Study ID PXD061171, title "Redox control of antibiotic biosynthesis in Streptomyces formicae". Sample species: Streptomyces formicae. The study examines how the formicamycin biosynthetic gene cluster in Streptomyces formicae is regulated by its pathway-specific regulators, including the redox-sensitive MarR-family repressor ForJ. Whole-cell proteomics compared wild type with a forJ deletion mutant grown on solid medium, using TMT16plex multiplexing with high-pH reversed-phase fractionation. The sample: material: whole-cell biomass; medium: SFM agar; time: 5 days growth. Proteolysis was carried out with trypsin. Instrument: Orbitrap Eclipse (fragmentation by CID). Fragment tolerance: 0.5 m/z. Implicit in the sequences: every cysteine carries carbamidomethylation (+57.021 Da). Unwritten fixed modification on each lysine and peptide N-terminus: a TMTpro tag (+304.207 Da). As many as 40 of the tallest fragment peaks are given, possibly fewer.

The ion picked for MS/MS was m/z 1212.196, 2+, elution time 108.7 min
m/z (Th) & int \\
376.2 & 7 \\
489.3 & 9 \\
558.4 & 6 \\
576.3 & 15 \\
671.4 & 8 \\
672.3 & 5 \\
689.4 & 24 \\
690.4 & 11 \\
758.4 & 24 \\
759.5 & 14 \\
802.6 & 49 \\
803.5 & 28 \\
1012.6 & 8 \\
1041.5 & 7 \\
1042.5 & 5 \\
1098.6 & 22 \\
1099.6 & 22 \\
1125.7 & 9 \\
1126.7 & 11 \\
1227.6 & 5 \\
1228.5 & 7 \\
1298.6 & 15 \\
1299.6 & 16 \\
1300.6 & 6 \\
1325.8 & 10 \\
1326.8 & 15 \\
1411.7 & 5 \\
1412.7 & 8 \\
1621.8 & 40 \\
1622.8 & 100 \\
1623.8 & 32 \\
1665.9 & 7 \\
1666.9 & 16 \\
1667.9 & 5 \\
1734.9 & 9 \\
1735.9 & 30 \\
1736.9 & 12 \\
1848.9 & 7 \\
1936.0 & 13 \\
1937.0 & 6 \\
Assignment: ALSILPLLAEGPADLGQVADR, 0.99
Molecular formula: C102[13C]7H184N26[15N]2O33
Calculated mass: 2422.3756 Da
Intensity explained: 52%
Protein match: Glycerol operon regulatory protein (KY5_5129, A0A291QF53)
Protein positions: 8-28
Protein's organism: Streptomyces formicae
Precursor neutral mass: 2422.377 Da
Stretches of unproven order: P6-L7, P12-D14, L15-R21
Assignments:
ion	m/z
b1	376.2
b2	489.3
b3-H2O	558.4
b3	576.3
b4-H2O	671.4
b4	689.4
b4 isotope	690.4
y7	758.4
y7 isotope	759.5
b5	802.6
b5 isotope	803.5
b7	1012.6
y10	1041.5
y10 isotope	1042.5
y11	1098.6
b8	1125.7
y12	1227.6
y13	1298.6
b10	1325.8
y14	1411.7
y16	1621.8
b14	1665.9
y17	1734.9